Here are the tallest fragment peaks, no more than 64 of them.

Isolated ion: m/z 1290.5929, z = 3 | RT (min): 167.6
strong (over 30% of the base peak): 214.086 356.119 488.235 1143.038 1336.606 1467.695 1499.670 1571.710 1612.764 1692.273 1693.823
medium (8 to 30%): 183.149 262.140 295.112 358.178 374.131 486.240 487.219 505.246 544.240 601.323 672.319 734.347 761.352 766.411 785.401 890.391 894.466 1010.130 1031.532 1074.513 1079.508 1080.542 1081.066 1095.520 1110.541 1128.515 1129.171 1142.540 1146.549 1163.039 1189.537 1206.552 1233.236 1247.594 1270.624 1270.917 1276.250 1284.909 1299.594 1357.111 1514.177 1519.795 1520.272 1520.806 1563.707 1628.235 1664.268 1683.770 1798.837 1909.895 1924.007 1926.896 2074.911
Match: [Carbamyl]-EGSGIGAIDSNLDWSHNFTNMLGYTDHQFTELTR
Estimated confidence: 99%
Modified residues: carbamylation on the N-terminus
Elemental formula: C167H245N47O58S
Theoretical neutral mass: 3868.7387 Da
Bonds covered: 18 of 33
Protein match: Citrate synthase, mitochondrial (CS, O75390)
Residues: 223-256
Taxon: Homo sapiens
Order not fixed by the main ion series: G2-G4, S10-L12, H16-F18, T19-L22, G23-Y24, F29-R34
Peak annotations: y6 = 766.41, y7 +Q = 894.47, y8 +H = 1031.53, y9 +D = 1146.55, y10 +T = 1247.59, y12 +GY = 1467.70, y12²⁺ = 734.35, y16 = 1926.90, y19²⁺ +HNF = 1163.04, y20²⁺ +S = 1206.55, y21²⁺ +W = 1299.59, y22²⁺ +D = 1357.11, y25²⁺ +SNL = 1514.18, y26²⁺ +D = 1571.71, y27²⁺ +I = 1628.24, y29²⁺ +GA = 1692.27, y33³⁺ = 1233.24, b4 = 374.13, b5 +I = 487.22, b6 +G = 544.24, y5-H2O = 601.32, y14-H2O = 1693.82, y16-NH3 = 1909.90, y29-NH3²⁺ = 1683.77, b4-H2O = 356.12, b17-NH3²⁺ = 890.39, precursor-NH3³⁺ = 1284.91

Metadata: Organism(s): Homo sapiens. The sample: run type: fraction series; material: cell lysate tryptic digest; method: 2D SCX-RP UHPLC-MS/MS, long gradients; fraction: SCX 50 mM salt step. The digest was prepared with trypsin. Tandem mass spectra were obtained by HCD.